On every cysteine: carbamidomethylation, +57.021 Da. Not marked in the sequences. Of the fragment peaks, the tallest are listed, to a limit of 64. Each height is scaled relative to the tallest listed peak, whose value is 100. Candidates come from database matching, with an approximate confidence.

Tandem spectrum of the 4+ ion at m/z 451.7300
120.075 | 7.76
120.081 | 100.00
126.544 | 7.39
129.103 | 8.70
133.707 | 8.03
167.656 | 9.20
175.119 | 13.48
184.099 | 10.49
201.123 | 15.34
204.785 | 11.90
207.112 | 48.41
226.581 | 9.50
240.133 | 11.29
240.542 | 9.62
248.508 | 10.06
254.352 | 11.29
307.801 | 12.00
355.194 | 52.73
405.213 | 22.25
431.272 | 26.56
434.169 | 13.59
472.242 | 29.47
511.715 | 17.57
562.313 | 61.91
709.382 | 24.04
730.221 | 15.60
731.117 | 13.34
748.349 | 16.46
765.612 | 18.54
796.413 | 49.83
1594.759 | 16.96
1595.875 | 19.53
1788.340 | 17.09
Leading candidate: KEFLDDLFSFMQKR
Conf.: 90%
Alternatives: n/a
PTMs: none
Formula: C83H126N20O23S
Calculated monoisotopic mass: 1802.9025 Da
Residues whose order the peaks leave open: K1-F3, L4-D6, Q12-K13
Marked peaks: 175.119 is y1, 431.272 is y3, 562.313 is y4, 709.382 is y5, 355.194 is y5²⁺, 796.413 is y6, 472.242 is y7²⁺, 405.213 is b3, 748.349 is b6, 240.133 is b2-H2O, 120.081 is imm(F)

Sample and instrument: The specimen is from Homo sapiens. The protease here was trypsin. Dissociation method: HCD.